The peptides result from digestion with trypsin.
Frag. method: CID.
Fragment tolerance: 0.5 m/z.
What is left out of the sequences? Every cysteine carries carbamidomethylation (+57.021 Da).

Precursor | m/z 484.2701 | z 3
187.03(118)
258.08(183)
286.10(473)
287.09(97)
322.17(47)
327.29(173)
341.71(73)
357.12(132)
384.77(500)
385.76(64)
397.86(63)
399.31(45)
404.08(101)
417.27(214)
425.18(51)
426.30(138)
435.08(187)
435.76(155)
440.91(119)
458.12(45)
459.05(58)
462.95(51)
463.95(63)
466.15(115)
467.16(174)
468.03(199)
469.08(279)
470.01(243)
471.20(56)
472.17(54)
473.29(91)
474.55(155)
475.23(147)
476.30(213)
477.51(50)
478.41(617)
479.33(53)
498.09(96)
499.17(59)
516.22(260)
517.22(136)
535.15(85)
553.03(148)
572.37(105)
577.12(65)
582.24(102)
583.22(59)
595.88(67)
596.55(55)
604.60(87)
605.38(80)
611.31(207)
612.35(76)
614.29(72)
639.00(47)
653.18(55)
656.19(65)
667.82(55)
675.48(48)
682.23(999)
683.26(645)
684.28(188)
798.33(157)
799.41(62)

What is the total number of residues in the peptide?
The peptide is 11 residues long.

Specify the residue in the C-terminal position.
Arginine (R)

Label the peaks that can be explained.
y2 322.17
y3 469.08
y4 582.24
y6 798.33
y7++ 468.03
b3 417.27
b4 516.22
b5++ 327.29
b6++ 384.77
b7++ 435.08
b2-H2O 286.10
parent-H2O+++ 478.41
y6 isotope 799.41

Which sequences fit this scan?
- RFLVHDTLFFR (prob. 99%)

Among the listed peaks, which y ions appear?
y2, y3, y4, y6 and y7.

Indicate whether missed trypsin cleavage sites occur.
1 missed: after R1.

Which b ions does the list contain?
b3, b4, b5, b6 and b7.

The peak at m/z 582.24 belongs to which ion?
m/z: 582.24 | Ion: y4 | Description: the last 4 residues (LFFR), charge 1+